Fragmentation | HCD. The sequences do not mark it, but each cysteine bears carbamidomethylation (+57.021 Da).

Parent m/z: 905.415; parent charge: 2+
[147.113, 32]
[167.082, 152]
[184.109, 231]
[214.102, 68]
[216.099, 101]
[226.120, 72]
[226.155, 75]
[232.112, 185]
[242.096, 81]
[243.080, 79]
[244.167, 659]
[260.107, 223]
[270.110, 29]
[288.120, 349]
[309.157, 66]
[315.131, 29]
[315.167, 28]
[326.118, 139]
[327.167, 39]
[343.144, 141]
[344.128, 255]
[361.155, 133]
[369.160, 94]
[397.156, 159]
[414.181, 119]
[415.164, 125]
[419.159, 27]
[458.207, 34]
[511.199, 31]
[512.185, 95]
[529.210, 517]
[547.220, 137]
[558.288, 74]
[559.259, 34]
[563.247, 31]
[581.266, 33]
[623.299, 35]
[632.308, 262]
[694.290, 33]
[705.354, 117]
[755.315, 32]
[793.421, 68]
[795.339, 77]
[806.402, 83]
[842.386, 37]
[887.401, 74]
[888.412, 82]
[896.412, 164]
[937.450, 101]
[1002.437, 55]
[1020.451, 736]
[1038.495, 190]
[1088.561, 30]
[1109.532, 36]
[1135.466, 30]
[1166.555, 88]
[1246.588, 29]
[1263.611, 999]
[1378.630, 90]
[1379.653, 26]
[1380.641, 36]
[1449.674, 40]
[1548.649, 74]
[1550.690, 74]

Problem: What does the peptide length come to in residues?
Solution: A total of 17 residues.

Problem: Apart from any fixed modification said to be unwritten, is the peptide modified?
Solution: The answer is no.

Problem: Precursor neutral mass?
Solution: 1808.815 Da, i.e. (m/z − 1.00728) × 2.

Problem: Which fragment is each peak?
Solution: 147.11 y1+, 226.12 PGA internal, 226.16 y2-H2O+, 232.11 a2+, 242.10 b2-H2O+, 243.08 b2-NH3+, 244.17 y2+, 260.11 b2+, 270.11 DPG internal, 288.12 TAD internal, 315.13 QAD internal, 327.17 PGAT internal, 343.14 b3-H2O+, 344.13 b3-NH3+, 361.16 b3+, 414.18 b4-H2O+, 415.16 b4-NH3+, 419.16 MTAD internal, 458.21 PGATM internal, 529.21 b5-H2O+, 547.22 b5+, 558.29 y5+, 559.26 PGATMT internal, 623.30 y12-H2O++, 632.31 y12++, 705.35 y6+, 806.40 y7+, 896.41 precursor-H2O++, 937.45 y8+, 1038.50 y9+, 1109.53 y10+, 1166.56 y11+, 1246.59 y12-NH3+, 1263.61 y12+, 1378.63 y13+, 1449.67 y14+, 1548.65 b15-H2O+

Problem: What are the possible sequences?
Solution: QMTADPGATMTFQADPK, probability 99%

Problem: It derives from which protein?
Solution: Meiotic recombination protein DMC1/LIM15 homolog (DMC1, Q14565), residues 269 to 285.

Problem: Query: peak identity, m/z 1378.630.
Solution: The peak at m/z 1378.630 comes from y13+, that is, the last 13 residues (DPGATMTFQADPK), charge 1+.

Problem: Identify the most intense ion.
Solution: For m/z 1263.611, the assignment is y12+: the last 12 residues (PGATMTFQADPK), charge 1+.

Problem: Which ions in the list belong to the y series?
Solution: y1, y2, y5, y6, y7, y8, y9, y10, y11, y12, y13 and y14.